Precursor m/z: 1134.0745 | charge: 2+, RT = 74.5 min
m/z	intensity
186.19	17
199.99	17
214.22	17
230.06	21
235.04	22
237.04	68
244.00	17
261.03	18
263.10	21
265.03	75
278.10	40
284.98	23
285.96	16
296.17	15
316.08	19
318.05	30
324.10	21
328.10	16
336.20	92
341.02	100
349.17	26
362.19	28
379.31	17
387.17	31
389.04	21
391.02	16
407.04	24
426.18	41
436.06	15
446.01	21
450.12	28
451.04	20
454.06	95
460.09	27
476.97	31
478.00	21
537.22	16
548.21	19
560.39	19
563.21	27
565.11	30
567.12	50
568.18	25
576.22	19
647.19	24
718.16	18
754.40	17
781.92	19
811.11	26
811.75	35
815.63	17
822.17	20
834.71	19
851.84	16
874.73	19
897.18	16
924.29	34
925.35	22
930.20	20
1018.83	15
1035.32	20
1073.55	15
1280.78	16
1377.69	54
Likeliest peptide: TYAAAQGVQPDQIIFTDVAMK 0.99
Bonds covered: 10 of 20; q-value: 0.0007; Observed mass: 2266.134 Da
Identified fragments:
336.20 b3
265.03 b2
237.04 a2
1377.69 y12
278.10 y2
924.29 y8
318.05 b3-H2O
450.12 a5
460.09 b5-H2O
563.21 y5
811.11 y7
349.17 y3
407.04 b4
647.19 y6-NH3
925.35 y8 isotope
389.04 b4-H2O
261.03 y2-NH3
1280.78 y11

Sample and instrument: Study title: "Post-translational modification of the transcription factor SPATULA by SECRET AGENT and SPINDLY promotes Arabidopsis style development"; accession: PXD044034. The analysed material came from Arabidopsis thaliana. Recorded for this sample: material: inflorescence. The protease used was trypsin. Peptides were fragmented with HCD and the spectra were recorded on Orbitrap Fusion. Fragment m/z values are accurate only to about 0.5.